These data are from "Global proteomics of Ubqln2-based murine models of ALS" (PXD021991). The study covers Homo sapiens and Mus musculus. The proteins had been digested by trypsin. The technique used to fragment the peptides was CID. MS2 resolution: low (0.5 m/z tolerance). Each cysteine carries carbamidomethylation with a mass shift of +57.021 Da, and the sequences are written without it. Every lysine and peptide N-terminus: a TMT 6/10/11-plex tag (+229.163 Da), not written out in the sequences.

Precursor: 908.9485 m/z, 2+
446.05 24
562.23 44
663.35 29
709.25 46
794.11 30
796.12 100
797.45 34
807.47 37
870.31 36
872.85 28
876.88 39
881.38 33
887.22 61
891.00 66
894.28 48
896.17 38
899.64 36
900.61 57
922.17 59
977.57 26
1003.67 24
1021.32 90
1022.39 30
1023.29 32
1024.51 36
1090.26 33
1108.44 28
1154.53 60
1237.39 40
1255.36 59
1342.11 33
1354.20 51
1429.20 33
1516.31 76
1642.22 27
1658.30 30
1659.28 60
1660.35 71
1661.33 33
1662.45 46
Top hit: ASSSTMQVSFVCQR
ID confidence: confident
Modifications: only the fixed ones
Elemental formula: C72[13C]4H126N21[15N]O25S2
Monoisotopic mass: 1815.8810 Da
Precursor error: +0.8 ppm
Matched intensity: 44%
Bond coverage: 8 of 13
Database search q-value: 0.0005
From protein: Beclin-1 (Becn1, O88597)
Location: 6-19
Taxon: Mus musculus
Precursor neutral mass: 1815.882 Da
Residues the ladder does not order: F10-R14
Labelled peaks:
- y3-NH3+, 446.05
- b4+ or y4+, 562.23
- b5+, 663.35
- y5+, 709.25
- b6+, 794.11
- y6+, 796.12
- precursor-H2O++, 899.64
- b7+, 922.17
- b8+, 1021.32
- b8+ isotope, 1022.39
- y8+, 1023.29
- b9+, 1108.44
- y9+, 1154.53
- y10+, 1255.36
- y12+, 1429.20
- y13+, 1516.31